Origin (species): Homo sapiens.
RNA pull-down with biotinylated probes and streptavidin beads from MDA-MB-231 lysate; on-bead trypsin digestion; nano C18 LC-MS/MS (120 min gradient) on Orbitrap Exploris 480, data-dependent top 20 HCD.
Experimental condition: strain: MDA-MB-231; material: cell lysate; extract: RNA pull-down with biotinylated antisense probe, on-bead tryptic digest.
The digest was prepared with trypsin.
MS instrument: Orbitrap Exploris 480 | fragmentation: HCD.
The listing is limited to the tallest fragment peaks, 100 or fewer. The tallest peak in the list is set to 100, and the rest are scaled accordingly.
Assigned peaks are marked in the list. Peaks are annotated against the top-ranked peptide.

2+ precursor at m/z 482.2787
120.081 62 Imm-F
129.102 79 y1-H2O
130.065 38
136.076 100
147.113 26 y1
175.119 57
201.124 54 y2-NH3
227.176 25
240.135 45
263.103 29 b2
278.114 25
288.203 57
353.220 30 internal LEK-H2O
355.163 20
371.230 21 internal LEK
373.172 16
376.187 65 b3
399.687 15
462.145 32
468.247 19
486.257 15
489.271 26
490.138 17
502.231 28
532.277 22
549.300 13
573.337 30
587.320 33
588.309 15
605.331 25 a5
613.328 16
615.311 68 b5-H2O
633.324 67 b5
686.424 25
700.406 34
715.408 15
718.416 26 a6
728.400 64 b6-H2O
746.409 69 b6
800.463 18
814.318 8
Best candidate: DFLEKIAK [0.90]
PTMs: none
Monoisotopic mass: 962.5437 Da
Precursor mass error: -0.9 ppm
Cleavages seen: 5 of 7
Species: Homo sapiens
Stretches of unproven order: D1-F2, E4-K5